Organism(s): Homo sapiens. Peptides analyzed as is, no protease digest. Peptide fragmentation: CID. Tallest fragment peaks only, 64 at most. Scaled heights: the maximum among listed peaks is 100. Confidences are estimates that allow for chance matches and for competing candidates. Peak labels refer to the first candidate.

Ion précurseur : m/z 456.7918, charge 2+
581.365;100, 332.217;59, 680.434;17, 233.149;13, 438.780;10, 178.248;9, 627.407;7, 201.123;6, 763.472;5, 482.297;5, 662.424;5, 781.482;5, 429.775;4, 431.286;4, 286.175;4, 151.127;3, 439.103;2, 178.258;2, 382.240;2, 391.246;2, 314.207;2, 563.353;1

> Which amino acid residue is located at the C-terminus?
Leucine or isoleucine, L/I.

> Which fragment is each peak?
233.149 y_2+, 332.217 y_3+, 431.286 y_4+, 627.407 y_6+, 286.175 b_3+, 482.297 b_5+, 581.365 b_6+, 680.434 b_7+, 781.482 b_8+, 314.207 y_3-H2O+, 563.353 b_6-H2O+, 662.424 b_7-H2O+, 763.472 b_8-H2O+, 201.123 int(VT)

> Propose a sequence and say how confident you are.
ALTPVVVTL (secure)

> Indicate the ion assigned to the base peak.
The ion b_6+ accounts for m/z 581.365: the first 6 residues (ALTPVV), charge 1+.